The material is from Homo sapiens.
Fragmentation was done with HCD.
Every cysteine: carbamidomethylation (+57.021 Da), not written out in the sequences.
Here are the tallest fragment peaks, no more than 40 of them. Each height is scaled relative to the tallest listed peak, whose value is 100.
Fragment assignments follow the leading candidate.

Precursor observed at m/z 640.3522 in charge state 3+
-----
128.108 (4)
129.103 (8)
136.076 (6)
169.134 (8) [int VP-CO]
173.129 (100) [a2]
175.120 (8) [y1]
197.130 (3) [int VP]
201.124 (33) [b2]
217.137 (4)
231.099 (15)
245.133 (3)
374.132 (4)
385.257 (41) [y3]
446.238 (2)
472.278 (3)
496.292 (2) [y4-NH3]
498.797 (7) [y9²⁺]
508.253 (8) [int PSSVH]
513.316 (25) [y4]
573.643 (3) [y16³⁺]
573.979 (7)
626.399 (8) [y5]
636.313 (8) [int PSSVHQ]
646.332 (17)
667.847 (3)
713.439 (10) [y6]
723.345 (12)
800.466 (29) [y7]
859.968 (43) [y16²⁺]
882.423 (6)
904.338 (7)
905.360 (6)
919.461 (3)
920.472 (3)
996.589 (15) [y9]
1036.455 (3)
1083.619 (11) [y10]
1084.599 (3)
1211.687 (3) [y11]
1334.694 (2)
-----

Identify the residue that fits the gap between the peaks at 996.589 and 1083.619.
That is a gap of 87.030, so it matches serine (S) (residue mass 87.032).

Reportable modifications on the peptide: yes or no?
Modifications to report: none.

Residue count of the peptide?
Peptide length = 18 residues.

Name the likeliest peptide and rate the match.
TVPSSVHQSPVSSLQPIR, firm, 99%